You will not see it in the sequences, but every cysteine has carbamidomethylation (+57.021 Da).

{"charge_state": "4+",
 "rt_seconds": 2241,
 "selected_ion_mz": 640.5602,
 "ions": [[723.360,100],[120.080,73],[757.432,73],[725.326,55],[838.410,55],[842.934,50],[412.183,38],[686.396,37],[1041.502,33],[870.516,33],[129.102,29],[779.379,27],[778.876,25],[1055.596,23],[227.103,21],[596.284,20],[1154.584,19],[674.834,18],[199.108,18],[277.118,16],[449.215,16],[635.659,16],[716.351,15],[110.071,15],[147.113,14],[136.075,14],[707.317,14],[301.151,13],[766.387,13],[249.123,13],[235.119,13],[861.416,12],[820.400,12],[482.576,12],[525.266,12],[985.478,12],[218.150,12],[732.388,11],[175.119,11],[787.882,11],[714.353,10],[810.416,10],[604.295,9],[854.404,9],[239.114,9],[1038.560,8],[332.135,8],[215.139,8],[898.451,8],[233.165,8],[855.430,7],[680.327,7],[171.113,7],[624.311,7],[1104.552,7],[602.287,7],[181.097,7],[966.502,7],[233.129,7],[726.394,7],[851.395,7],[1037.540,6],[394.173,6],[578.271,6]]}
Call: HPDVFELFEPTE(+14.02)DEKKEQEAK
Assignment confidence: 0.80
Lower-ranked matches: HPDVFELFEPTEDE(+14.02)KKEQEAK (prob. 0.05)
The doubt is over which residue is modified.
Protein's organism: Prevotella intermedia
Precursor neutral mass: 2558.212 Da
Matched peaks, taking the likeliest candidate: 147.113 (y1) | 218.150 (y2) | 604.295 (y5) | 732.388 (y6) | 1104.552 (y9) | 624.311 (y10²⁺) | 674.834 (y11²⁺) | 723.360 (y12²⁺) | 482.576 (y12³⁺) | 787.882 (y13²⁺) | 861.416 (y14²⁺) | 235.119 (b2) | 449.215 (b4) | 596.284 (b5) | 725.326 (b6) | 838.410 (b7) | 985.478 (b8) | 129.102 (y1-H2O) | 714.353 (y12-H2O²⁺) | 778.876 (y13-H2O²⁺) | 332.135 (b3-H2O) | 578.271 (b5-H2O) | 707.317 (b6-H2O) | 820.400 (b7-H2O) | 810.416 (a7) | 171.113 (PT-CO internal) | 181.097 (PT-H2O internal) | 199.108 (PT internal) | 227.103 (EP internal) | 249.123 (FE-CO internal) | 277.118 (FE internal) | 110.071 (imm. H) | 120.080 (imm. F) | 779.379 (y13-H2O²⁺ M+1)

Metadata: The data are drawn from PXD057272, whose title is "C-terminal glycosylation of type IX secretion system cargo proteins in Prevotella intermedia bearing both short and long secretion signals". Sample species: Prevotella intermedia ATCC 25611 = DSM 20706. Experimental condition: strain: ATCC 25611; medium: brain-heart infusion and tryptic soy broth with hemin, vitamin K and cysteine; time: 24 h growth. Proteolytic enzyme: trypsin. Source instrument: Orbitrap Fusion Lumos.